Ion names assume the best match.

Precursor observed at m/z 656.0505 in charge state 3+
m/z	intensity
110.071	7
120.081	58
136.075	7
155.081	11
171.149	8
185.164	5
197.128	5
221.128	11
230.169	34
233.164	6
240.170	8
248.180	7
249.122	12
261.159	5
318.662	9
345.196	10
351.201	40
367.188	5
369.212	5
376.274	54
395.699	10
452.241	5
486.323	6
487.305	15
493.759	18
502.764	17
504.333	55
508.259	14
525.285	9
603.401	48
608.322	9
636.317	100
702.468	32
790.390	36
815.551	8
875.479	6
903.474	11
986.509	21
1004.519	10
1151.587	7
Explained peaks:
636.317	b3
120.081	immonium F
504.333	y2
376.274	y1
603.401	y3
790.390	b5
230.169	intact tag
702.468	y4
986.509	b7-H2O
487.305	y2-NH3
508.259	b2
249.122	internal-TF
903.474	b6
155.081	internal-PG
221.128	internal-TF-CO
1004.519	b7
345.196	b1
608.322	a3
815.551	y5
136.075	immonium Y
1151.587	b8
233.164	internal-FI-CO
486.323	y2-H2O
875.479	a6
369.212	internal-PGIT
261.159	internal-FI
Sequence: [+229.1629]-DYQPGITFIVVQK[+229.1629]
Posterior probability: 0.99
Other possibilities: none
Modifications: a TMT 6/10/11-plex tag on the N-terminus and a TMT 6/10/11-plex tag on K13
Chemical formula: C87[13C]8H150N18[15N]2O24
Precursor error: -2.2 ppm
Intensity explained: 80%
Bond coverage: 11 of 12
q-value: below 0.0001
Source protein: Protein argonaute-2 (Ago2, Q8CJG0)
Residues: 698-710
Taxon: Mus musculus
Stretches of unproven order: P4-G5

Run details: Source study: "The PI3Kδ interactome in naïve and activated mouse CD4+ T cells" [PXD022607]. The sample was obtained from Mus musculus. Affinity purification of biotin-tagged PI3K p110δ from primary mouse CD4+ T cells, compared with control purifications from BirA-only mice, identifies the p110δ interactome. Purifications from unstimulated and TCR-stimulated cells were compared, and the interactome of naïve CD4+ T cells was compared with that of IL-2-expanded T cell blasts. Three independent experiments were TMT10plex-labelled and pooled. Experimental condition: material: CD4+ T cell blasts; extract: streptavidin affinity purification; mixed: p110δ-AviTag vs control pull-down, unstimulated vs TCR-stimulated. Enzymatic digestion was performed using trypsin. Instrument and fragmentation method: Q Exactive Plus, HCD.